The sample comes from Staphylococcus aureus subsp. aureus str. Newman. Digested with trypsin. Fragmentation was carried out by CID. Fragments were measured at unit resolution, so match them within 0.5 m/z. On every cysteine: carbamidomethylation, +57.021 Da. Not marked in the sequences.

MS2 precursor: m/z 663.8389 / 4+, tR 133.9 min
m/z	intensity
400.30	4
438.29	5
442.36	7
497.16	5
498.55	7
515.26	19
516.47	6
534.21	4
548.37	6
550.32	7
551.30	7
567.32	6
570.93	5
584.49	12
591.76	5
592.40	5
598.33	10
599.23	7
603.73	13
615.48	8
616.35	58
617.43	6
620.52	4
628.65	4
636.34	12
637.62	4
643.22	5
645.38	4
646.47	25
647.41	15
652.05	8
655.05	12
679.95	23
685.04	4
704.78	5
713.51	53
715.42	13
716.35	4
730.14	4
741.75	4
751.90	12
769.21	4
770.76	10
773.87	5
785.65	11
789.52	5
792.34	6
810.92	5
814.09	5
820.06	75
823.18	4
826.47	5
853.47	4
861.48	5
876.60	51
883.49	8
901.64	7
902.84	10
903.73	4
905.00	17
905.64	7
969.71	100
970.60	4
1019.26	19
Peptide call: FLDLFDK(+8.01)HELDSAVIGEVTDTNR(+10.01) - 0.99
Error: +2.5 ppm; Share of listed intensity explained: 65%; Cleavages seen: 9 of 22; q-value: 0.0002; From protein: Phosphoribosylformylglycinamidine synthase subunit PurL (purL, A6QFS7); Taxon: Staphylococcus aureus
Fragment assignments: {"400.30": "y(3)", "515.26": "y(4)", "598.33": "y(5)-18", "603.73": "b(16)^3+", "616.35": "y(5)", "617.43": "y(5) isotope", "636.34": "b(5) or y(12)^2+", "679.95": "b(18)^3+", "713.51": "b(19)^3+", "715.42": "y(6)", "716.35": "y(6) isotope", "751.90": "b(20)^3+", "770.76": "b(13)^2+", "785.65": "b(21)^3+", "820.06": "b(14)^2+", "876.60": "b(15)^2+", "883.49": "y(16)^2+ or y(8)-18", "905.00": "b(16)^2+", "969.71": "b(17)^2+", "1019.26": "b(18)^2+"}